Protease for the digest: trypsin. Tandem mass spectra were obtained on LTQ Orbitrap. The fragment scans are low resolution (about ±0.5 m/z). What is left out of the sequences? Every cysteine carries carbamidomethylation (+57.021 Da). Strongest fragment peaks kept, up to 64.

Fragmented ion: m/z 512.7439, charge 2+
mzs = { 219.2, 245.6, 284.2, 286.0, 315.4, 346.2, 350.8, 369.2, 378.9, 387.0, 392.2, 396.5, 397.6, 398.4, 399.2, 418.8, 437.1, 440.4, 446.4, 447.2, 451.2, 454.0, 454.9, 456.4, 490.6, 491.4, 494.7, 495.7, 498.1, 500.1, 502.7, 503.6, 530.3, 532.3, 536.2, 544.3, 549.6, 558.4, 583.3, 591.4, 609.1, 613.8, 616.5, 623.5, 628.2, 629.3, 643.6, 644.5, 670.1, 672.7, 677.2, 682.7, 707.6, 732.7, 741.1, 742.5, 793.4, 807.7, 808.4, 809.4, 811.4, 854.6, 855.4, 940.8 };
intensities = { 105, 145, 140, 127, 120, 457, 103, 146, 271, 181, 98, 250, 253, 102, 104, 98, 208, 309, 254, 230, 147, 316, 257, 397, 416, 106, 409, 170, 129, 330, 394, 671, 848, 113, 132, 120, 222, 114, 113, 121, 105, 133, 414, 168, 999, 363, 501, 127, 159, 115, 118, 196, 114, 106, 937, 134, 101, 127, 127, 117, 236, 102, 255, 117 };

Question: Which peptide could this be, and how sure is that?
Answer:
#1 GLLLDS[Phospho]GGGR (prob. 0.98)

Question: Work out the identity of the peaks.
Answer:
- b3, 284.2
- y4, 346.2
- parent-H2O^2+, 503.6
- y6-H3PO4, 530.3
- y6, 628.2
- y6 isotope, 629.3
- y7, 741.1
- b8, 793.4
- y8, 854.6

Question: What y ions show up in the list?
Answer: y4, y6, y7 and y8.

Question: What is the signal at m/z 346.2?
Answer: The peak at m/z 346.2 is y4: the last 4 residues (GGGR), charge 1+.

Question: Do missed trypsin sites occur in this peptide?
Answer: None were missed.